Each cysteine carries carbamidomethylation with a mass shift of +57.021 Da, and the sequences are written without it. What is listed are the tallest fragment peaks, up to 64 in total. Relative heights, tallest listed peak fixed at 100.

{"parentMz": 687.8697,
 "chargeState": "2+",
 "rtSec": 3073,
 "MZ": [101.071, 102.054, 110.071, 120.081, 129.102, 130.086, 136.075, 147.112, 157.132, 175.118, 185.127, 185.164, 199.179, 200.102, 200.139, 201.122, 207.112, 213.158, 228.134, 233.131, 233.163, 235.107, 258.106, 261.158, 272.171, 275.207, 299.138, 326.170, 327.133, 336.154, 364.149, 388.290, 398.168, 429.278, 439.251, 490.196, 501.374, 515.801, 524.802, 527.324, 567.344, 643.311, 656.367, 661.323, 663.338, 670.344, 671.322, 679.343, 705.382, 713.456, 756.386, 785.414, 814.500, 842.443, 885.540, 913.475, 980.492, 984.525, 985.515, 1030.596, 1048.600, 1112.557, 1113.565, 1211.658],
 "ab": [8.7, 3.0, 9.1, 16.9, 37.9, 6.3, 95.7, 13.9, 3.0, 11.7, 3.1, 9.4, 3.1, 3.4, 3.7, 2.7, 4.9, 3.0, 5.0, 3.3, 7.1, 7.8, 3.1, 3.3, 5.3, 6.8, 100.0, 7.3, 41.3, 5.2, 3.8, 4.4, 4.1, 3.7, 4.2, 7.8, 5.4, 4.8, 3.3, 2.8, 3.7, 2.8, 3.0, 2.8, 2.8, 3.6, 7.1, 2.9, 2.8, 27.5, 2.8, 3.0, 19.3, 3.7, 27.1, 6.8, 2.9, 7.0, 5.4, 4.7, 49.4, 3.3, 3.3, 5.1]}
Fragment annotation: y_1 +K at 147.112 | y_2 +K at 275.207 | y_3 +L at 388.290 | y_4 +L at 501.374 | y_6 +PD at 713.456 | y_7 +T at 814.500 | y_8 +A at 885.540 | y_9 +Y at 1048.600 | y_9^2 at 524.802 | y_10 +Y at 1211.658 | b_2 +YY at 327.133 | b_3 +Y at 490.196 | y_1-18 at 129.102 | y_1-17 at 130.086 | y_9-18 at 1030.596 | y_9-18^2 at 515.801 | a_2 at 299.138 | int YA-28 at 207.112 | int YA at 235.107 | int PDL at 326.170 | int YAT at 336.154 | int YYA at 398.168 | int PDLL at 439.251 | int PDLLK at 567.344 | Imm-Y at 136.075
Best match: YYYATPDLLKK
Confidence: 0.99
Molecular formula: C67H99N13O18 | Precursor mass error: +1.3 ppm | Bonds covered: 9 of 10 | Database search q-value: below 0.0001 | Protein match: Multifunctional fusion protein (A0A7M7LJ07) | Location: 98-108 | Protein's organism: Nasonia vitripennis

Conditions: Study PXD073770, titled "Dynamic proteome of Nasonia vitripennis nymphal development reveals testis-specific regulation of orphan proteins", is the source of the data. Species of origin: Nasonia vitripennis. Cleaved with trypsin. Instrument = Q Exactive HF.